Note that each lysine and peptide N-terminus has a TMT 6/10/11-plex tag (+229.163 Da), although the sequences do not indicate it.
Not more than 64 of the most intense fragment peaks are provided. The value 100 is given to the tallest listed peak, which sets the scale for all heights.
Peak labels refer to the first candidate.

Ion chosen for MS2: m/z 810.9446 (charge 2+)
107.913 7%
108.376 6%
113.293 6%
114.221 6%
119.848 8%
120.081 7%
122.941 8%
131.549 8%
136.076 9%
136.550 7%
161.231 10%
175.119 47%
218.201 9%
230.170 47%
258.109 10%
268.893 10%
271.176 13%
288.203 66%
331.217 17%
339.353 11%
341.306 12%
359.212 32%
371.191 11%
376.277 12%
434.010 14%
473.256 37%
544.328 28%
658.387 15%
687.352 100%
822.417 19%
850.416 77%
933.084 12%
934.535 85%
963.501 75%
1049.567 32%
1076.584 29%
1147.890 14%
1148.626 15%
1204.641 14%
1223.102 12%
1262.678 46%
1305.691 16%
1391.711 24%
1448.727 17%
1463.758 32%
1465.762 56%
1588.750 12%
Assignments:
y1+ +R: 175.119
y2+ +L: 288.203
y5+ +IQE: 658.387
y7+ +YL: 934.535
y8+ +D: 1049.567
y9+ +V: 1148.626
y10+ +N: 1262.678
b1+ +E: 359.212
b2+ +N: 473.256
b4+ +VD: 687.352
b5+ +Y: 850.416
b6+ +L: 963.501
b7+ +I: 1076.584
b8+ +Q: 1204.641
y2-NH3+: 271.176
a1+: 331.217
a3+: 544.328
a5+: 822.417
internal QE: 258.109
internal IQE: 371.191
imm(Y): 136.076
whole tag: 230.170
Proposed sequence: ENVDYLIQELR, probability 99%
PTMs: only the fixed ones
Formula: C69[13C]4H118N17[15N]O23
Calculated monoisotopic mass: 1619.8722 Da
Precursor mass error: +1.5 ppm
Backbone bonds with an ion: 10 of 10
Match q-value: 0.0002
Observed mass: 1619.875 Da

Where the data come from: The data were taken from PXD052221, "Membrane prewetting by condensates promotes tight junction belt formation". The specimen is from Canis lupus familiaris. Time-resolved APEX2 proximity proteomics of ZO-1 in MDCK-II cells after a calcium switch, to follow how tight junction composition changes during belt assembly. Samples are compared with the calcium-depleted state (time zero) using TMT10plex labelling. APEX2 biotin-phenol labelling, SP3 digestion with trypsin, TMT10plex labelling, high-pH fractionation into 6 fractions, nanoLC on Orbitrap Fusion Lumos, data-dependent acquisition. Sample details: strain: MDCK-II. Protease: trypsin. Acquired on Orbitrap Fusion Lumos.